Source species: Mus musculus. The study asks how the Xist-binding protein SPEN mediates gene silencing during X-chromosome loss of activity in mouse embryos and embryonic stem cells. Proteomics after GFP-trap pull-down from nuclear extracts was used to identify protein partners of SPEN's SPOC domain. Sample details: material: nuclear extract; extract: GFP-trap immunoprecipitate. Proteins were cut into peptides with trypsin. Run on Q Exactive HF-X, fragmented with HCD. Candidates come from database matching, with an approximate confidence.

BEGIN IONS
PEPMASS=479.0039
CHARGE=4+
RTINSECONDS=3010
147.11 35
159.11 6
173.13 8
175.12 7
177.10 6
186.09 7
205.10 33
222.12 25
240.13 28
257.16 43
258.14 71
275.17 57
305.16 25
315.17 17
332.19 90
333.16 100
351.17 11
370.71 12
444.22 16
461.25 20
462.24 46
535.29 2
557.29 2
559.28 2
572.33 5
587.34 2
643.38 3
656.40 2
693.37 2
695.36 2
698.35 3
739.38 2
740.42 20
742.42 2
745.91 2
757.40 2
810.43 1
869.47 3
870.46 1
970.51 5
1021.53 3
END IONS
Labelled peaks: y1 +R 175.12; y4 +HFL 572.33; y5 +A 643.38; y6 +P 740.42; y6²⁺ 370.71; y7 +E 869.47; y8 +T 970.51; y9²⁺ +V 535.29; b7 757.40; b3-H2O²⁺ 186.09; b7-H2O 739.38
Candidate peptides:
- MKELGPTSVTEPAHFLR, 90%
Modified residues: none | Elemental formula: C85H137N23O25S | Monoisotopic mass: 1911.9877 Da | Error: -0.6 ppm | Bond coverage: 8 of 16 | Source protein: Enkurin domain-containing protein 1 (Enkd1, Q7TSV9) | Taxon: Mus musculus | Precursor neutral mass: 1911.986 Da | Order not fixed by the main ion series: M1-T7, H14-L16